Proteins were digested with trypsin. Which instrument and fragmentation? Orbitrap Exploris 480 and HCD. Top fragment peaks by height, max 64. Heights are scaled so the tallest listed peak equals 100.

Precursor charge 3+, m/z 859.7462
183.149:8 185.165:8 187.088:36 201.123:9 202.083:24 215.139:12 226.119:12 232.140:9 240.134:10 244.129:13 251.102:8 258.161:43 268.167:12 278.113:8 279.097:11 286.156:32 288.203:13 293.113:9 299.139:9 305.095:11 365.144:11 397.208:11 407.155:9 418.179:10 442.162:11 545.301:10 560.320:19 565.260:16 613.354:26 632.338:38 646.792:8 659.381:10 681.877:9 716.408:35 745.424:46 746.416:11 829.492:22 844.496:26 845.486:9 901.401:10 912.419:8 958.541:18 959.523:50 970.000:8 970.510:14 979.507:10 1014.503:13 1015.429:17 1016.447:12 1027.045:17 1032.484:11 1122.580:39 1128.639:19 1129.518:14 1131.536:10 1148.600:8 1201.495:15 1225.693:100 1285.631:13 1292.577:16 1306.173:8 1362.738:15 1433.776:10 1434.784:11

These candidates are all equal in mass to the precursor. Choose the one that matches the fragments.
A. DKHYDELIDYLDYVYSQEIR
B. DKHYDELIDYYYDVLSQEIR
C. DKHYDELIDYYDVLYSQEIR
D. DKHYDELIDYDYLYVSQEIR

Answer: B

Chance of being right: 0.99
Fragment assignments: 288.203 y2 | 545.301 y4 | 632.338 y5 | 745.424 y6 | 844.496 y7 | 959.523 y8 | 1122.580 y9 | 1285.631 y10 | 244.129 b2 | 901.401 b7 | 1014.503 b8 | 1129.518 b9 | 565.260 b9++ | 1292.577 b10 | 646.792 b10++ | 226.119 b2-H2O | 442.162 int(DYY)